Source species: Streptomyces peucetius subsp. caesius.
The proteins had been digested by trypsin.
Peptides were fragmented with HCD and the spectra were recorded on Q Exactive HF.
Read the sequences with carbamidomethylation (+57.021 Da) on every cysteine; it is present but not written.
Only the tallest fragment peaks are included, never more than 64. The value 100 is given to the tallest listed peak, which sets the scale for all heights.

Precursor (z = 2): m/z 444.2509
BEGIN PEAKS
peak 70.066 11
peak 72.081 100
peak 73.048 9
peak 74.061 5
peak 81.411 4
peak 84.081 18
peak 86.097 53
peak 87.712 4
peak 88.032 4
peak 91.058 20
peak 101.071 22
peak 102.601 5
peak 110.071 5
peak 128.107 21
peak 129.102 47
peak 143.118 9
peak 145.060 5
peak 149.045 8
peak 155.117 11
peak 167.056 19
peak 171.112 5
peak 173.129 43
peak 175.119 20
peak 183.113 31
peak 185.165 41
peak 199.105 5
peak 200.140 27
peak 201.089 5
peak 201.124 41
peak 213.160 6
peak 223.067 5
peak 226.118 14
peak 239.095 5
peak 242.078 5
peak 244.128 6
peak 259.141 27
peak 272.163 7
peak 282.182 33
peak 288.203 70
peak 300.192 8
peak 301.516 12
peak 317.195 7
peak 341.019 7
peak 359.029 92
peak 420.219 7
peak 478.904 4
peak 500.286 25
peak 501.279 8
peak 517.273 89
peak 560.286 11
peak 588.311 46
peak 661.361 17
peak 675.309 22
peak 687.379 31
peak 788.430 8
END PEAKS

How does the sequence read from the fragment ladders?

The precursor has m/z 444.2509 and charge 2+, which gives a neutral mass of 886.487 Da.

Reading the y ions from the C-terminus, with water plus a proton (19.018) as the start:
y1 175.119: +156.101 = R
y? 420.219: +245.100 = a gap that could be M + N
y? 517.273: +97.054 = P
y? 588.311: +71.038 = A
y? 687.379: +99.068 = V
y? 788.430: +101.051 = T
From the end of the y ladder to the whole peptide (MH+): 99.06 = V

b ladder (N-terminus first), start = proton (1.007):
b2 201.124: +200.117 = a gap that could be L/I + S, or T + V
b3 300.192: +99.068 = V

Together the steps give VTVAP<gap 245.100>R, with each open stretch written as its mass.

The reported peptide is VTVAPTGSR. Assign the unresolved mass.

245.100 Da is TGS, whose residues add up to 245.101.
The whole peptide comes to 886.487 Da, against 886.487 measured.

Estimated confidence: 0.99
What each peak is: 175.119 (y1), 420.219 (y4), 517.273 (y5), 259.141 (y5²⁺), 588.311 (y6), 687.379 (y7), 788.430 (y8), 201.124 (b2), 300.192 (b3), 183.113 (b2-H2O), 282.182 (b3-H2O), 173.129 (a2), 143.118 (int(VA-CO)), 145.060 (int(GS)), 171.112 (int(VA)), 272.163 (int(TVA)), 70.066 (imm. P), 72.081 (imm. V), 74.061 (imm. T)